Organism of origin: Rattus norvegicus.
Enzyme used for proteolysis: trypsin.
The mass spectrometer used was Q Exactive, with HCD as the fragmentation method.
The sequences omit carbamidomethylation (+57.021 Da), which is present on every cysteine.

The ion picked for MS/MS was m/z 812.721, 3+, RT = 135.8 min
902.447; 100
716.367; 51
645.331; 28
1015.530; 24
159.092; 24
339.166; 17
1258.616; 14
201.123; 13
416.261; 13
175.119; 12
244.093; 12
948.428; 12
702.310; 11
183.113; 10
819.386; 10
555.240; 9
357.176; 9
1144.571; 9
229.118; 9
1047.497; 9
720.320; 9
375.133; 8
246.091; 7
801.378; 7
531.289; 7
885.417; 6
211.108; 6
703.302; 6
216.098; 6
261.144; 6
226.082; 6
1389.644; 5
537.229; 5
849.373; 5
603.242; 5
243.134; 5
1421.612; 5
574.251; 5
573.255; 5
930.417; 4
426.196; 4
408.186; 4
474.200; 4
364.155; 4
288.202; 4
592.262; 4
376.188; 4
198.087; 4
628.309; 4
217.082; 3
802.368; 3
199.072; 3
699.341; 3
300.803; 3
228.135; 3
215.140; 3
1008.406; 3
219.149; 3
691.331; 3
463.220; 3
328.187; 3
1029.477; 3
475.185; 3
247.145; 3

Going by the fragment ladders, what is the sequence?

Precursor (3+) at m/z 812.721: neutral mass 2435.141 Da.

y ions, from the C-terminus, starting at water plus a proton (19.018):
y1 175.119: +156.101 = R
y2 288.202: +113.083 = L/I
y3 416.261: +128.059 = Q
y4 531.289: +115.028 = D
y5 645.331: +114.042 = N
y6 716.367: +71.036 = A
y7 902.447: +186.080 = W
y8 1015.530: +113.083 = L/I
y9 1144.571: +129.041 = E
y10 1258.616: +114.045 = N
y11 1389.644: +131.028 = M
Delta (MH+ - last y): 1046.50 = a gap, left open

Beginning at a proton (1.007), read the b ions from the N-terminus:
b2 229.118: +228.111 = a gap consistent with D + L/I, or E + V, or M + P
b3 357.176: +128.058 = Q
b5 573.255: +216.079 = a gap consistent with D + T, or E + S
b6 720.320: +147.065 = F
b7 819.386: +99.066 = V
b8 948.428: +129.042 = E
b9 1047.497: +99.069 = V
b ion 1421.612: +374.115 = a gap, left open

What the steps support is (228.111 Da)Q(216.079 Da)FVEVMNELWANDQLR; they leave the rest open. Read L as L or I.

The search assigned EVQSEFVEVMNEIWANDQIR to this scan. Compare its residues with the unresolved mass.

EV accounts for the 228.111 gap (calc. 228.111).
SE accounts for the 216.079 gap (calc. 216.075).
Its calculated mass is 2435.143 Da, and the precursor gives 2435.141.

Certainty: 99%
Peaks accounted for:
| m/z | ion |
|---|---|
| 159.092 | imm(W) |
| 175.119 | y1 |
| 198.087 | internal-QS-H2O |
| 199.072 | internal-SE-H2O |
| 201.123 | a2 |
| 211.108 | b2-H2O |
| 215.140 | internal-EI-CO |
| 216.098 | internal-QS |
| 217.082 | internal-SE |
| 219.149 | internal-FV-CO |
| 226.082 | internal-NE-H2O |
| 228.135 | internal-VQ |
| 229.118 | b2 |
| 243.134 | internal-EI |
| 244.093 | internal-NE |
| 246.091 | internal-MN |
| 247.145 | internal-FV |
| 288.202 | y2 |
| 328.187 | internal-VEV |
| 339.166 | b3-H2O |
| 357.176 | b3 |
| 375.133 | internal-MNE |
| 376.188 | internal-EFV |
| 416.261 | y3 |
| 426.196 | b4-H2O |
| 463.220 | internal-SEFV |
| 474.200 | internal-EVMN |
| 531.289 | y4 |
| 555.240 | b5-H2O |
| 573.255 | b5 |
| 628.309 | y5-NH3 |
| 645.331 | y5 |
| 699.341 | y6-NH3 |
| 702.310 | b6-H2O |
| 716.367 | y6 |
| 720.320 | b6 |
| 801.378 | b7-H2O |
| 802.368 | b7-NH3 |
| 819.386 | b7 |
| 885.417 | y7-NH3 |
| 902.447 | y7 |
| 930.417 | b8-H2O |
| 948.428 | b8 |
| 1015.530 | y8 |
| 1047.497 | b9 |
| 1144.571 | y9 |
| 1258.616 | y10 |
| 1389.644 | y11 |
| 1421.612 | b12 |